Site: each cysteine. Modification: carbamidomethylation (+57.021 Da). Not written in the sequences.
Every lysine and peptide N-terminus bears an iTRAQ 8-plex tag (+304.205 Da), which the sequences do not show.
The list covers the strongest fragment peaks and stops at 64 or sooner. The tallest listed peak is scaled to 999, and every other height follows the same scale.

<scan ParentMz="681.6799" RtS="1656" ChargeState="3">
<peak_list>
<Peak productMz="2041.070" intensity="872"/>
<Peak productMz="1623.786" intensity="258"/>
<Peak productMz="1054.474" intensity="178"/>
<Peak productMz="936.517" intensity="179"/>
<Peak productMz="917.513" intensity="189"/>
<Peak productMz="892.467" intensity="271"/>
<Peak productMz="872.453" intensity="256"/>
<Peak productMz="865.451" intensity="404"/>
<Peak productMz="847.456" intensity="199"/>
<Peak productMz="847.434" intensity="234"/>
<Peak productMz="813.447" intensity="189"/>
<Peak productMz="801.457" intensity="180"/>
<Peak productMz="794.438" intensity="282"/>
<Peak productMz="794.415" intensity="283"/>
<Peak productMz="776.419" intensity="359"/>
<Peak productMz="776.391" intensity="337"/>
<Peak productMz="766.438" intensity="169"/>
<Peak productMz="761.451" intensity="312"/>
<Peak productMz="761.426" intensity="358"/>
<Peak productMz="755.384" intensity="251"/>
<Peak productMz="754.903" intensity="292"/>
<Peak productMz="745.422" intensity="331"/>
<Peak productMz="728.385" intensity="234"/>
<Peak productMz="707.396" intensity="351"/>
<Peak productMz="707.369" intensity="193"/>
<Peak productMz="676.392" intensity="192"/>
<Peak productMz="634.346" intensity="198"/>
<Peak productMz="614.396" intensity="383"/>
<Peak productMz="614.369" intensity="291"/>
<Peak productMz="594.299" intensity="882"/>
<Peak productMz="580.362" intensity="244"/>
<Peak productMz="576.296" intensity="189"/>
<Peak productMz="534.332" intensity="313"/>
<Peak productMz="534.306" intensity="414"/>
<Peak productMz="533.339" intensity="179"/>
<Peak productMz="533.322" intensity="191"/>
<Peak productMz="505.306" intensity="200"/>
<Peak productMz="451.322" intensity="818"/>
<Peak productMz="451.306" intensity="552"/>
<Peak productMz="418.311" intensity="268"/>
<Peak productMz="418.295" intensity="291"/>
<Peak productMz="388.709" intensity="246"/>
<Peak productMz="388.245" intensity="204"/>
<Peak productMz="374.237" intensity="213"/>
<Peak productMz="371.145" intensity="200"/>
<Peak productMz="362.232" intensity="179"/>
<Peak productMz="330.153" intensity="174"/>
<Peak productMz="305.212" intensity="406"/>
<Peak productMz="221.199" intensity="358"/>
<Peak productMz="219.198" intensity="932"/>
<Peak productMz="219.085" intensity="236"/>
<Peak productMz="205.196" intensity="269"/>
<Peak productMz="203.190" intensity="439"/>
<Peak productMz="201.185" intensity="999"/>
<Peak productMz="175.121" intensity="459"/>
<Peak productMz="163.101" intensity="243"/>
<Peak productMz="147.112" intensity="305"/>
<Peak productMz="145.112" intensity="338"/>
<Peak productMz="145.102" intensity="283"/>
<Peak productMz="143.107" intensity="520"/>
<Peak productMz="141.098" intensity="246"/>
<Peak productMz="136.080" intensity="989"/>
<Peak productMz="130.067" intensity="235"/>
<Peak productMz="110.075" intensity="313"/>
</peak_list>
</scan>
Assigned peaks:
  451.32 y1 +K
  761.45 y3 +FY
  594.30 b3 +SSD
  707.40 b4 +L
  794.42 b5 +S
  865.45 b6 +A
  576.30 b3-H2O
  776.42 b5-H2O
  847.46 b6-H2O
  305.21 tag ion
Top candidate: SSDLSAASQMFYK
Reliability: 0.99
Chemical formula: C76[13C]14H143N21[15N]2O28S
Precursor mass error: -20.8 ppm
Backbone bonds with an ion: 6 of 12
Protein match: V-SNARE coiled-coil homology domain-containing protein (Ahy_B01g055213, A0A445AVJ8)
Location: 144-156
Observed mass: 2042.018 Da
Order not fixed by the main ion series: S1-D3, A7-M10, F11-Y12

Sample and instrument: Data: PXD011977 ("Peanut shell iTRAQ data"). The sample analysed here came from Arachis hypogaea. Sample conditions: run type: fraction series; material: shell; extract: high-pH reversed-phase peptide fraction; itraq channels: mixed treatment conditions. Peptides were generated by digestion with trypsin. Instrument: TripleTOF 5600.